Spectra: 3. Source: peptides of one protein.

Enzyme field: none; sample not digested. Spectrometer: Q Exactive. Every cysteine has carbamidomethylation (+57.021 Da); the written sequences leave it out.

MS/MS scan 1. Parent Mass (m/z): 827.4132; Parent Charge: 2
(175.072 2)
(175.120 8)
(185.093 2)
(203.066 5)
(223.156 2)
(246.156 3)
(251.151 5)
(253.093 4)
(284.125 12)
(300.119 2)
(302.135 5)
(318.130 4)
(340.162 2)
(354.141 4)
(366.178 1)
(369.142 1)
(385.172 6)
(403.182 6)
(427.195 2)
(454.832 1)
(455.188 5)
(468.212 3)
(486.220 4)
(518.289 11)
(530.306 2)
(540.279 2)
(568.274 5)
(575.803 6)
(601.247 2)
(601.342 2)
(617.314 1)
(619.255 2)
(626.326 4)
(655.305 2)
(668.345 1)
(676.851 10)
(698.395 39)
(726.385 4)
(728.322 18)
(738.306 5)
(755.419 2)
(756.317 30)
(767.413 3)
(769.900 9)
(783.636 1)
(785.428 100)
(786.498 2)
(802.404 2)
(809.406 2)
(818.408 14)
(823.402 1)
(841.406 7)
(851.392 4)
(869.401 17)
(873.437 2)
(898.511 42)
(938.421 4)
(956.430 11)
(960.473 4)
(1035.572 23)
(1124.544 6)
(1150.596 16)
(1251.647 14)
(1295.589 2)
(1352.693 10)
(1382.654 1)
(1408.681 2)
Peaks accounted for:
  175.072 a2
  175.120 y1
  185.093 int. SP
  203.066 b2
  223.156 int. HI-28
  246.156 y2
  251.151 int. HI
  253.093 int. DH
  284.125 b3-18
  300.119 int. TTD-18
  302.135 b3
  318.130 int. TTD
  340.162 int. PAGN
  354.141 int. TDH
  366.178 int. DHI
  385.172 b4-18
  403.182 b4
  455.188 int. TTDH
  486.220 b5-18
  518.289 y10^2
  530.306 y5
  575.803 y11^2
  601.247 b6-18
  601.342 y6
  619.255 b6
  626.326 y12^2
  676.851 y13^2
  698.395 y7
  726.385 y14^2
  728.322 a7
  738.306 b7-18
  756.317 b7
  767.413 y8-18
  769.900 y15^2
  785.428 y8
  818.408 prec-18^2
  841.406 a8
  851.392 b8-18
  869.401 b8
  898.511 y9
  938.421 b9-18
  956.430 b9
  1035.572 y10
  1150.596 y11
  1251.647 y12
  1295.589 b13
  1352.693 y13
  1408.681 b14
Suggested sequence: DSVTTDHISPAGNIAR, 99%

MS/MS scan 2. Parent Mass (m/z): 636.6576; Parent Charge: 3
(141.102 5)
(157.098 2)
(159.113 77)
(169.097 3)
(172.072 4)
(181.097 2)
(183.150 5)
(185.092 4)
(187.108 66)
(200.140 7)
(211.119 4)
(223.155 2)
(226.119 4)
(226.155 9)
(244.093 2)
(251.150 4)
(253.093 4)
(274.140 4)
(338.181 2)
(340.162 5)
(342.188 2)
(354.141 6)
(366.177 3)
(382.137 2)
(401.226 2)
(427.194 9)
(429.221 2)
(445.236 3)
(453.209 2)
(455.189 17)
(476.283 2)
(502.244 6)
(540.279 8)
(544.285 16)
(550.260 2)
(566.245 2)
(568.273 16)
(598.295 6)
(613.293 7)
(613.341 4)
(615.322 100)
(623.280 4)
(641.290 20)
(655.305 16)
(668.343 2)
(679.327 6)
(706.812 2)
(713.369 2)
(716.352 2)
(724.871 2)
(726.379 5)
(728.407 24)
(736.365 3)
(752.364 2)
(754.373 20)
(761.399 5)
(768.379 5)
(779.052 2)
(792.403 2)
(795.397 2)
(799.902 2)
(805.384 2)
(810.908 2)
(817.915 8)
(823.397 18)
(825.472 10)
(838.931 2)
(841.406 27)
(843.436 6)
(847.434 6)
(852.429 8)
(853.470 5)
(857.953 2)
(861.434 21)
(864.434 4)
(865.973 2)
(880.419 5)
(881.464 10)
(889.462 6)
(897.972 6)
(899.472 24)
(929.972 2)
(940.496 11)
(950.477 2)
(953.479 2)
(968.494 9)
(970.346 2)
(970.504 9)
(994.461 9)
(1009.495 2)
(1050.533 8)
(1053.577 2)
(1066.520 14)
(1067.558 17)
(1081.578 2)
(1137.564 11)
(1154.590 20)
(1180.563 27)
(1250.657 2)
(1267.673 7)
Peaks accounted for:
  157.098 int. SP-28
  159.113 a2
  169.097 b2-18
  172.072 int. GN
  185.092 int. SP
  187.108 b2
  223.155 int. HI-28
  226.119 int. PAG
  251.150 int. HI
  253.093 int. DH
  274.140 y3
  338.181 int. HIS
  340.162 int. PAGN
  342.188 int. ARN
  354.141 int. TDH
  366.177 int. DHI
  429.221 int. ARNS
  453.209 int. DHIS
  455.189 int. TTDH
  544.285 y5
  598.295 y6-17
  613.293 a6
  615.322 y6
  623.280 b6-18
  641.290 b6
  726.379 a7
  728.407 y7
  736.365 b7-18
  754.373 b7
  810.908 y16^2
  817.915 b16^2
  823.397 b8-18
  841.406 b8
  852.429 b17-18^2
  861.434 b17^2
  881.464 y9-18
  899.472 y9
  953.479 y10-17
  970.504 y10
  1009.495 b10
  1050.533 y11-17
  1066.520 b11
  1067.558 y11
  1137.564 y12-17
  1154.590 y12
  1180.563 b12
  1250.657 y13-17
  1267.673 y13
Suggested sequence: SVTTDHISPAGNIARNSPA, 99%

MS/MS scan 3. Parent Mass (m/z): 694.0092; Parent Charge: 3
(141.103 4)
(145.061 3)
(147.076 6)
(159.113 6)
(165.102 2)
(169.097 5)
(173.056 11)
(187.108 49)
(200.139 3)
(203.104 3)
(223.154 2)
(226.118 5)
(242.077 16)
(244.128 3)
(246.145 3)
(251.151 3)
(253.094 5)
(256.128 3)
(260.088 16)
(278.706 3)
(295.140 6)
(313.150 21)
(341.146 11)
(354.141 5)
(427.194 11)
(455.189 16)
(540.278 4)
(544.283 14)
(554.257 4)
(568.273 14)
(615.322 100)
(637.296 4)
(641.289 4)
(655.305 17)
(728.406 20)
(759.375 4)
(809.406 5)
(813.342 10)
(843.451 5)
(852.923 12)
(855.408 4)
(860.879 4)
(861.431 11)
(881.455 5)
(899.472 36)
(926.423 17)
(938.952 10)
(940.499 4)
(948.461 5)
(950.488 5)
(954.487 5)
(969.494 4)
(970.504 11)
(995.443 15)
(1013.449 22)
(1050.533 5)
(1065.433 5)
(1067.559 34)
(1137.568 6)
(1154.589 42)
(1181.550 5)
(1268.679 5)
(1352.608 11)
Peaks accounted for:
  145.061 a2
  169.097 y2-18
  173.056 b2
  187.108 y2
  203.104 int. TT
  223.154 int. HI-28
  226.118 int. PAG
  242.077 b3-18
  251.151 int. HI
  253.094 int. DH
  256.128 y3-18
  260.088 b3
  313.150 int. SPAG
  341.146 b4-18
  354.141 int. TDH
  455.189 int. TTDH
  544.283 y5
  615.322 y6
  728.406 y7
  813.342 b8
  852.923 y17-17^2
  861.431 y17^2
  881.455 y9-18
  899.472 y9
  926.423 b9
  938.952 b19-17^2
  954.487 y19^2
  970.504 y10
  995.443 b10-18
  1013.449 b10
  1050.533 y11-17
  1067.559 y11
  1137.568 y12-17
  1154.589 y12
  1181.550 b12
  1352.608 b14
Suggested sequence: GDSVTTDHISPAGNIARNSPA, 99%

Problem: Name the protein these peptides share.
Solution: Cytoplasmic aconitate hydratase (Aco1, P28271, Mus musculus).

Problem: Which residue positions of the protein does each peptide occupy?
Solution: GDSVTTDHISPAGNIARNSPA (672-692), DSVTTDHISPAGNIAR (673-688), SVTTDHISPAGNIARNSPA (674-692).

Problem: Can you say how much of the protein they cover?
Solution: 2% coverage, from 21 of 889 residues.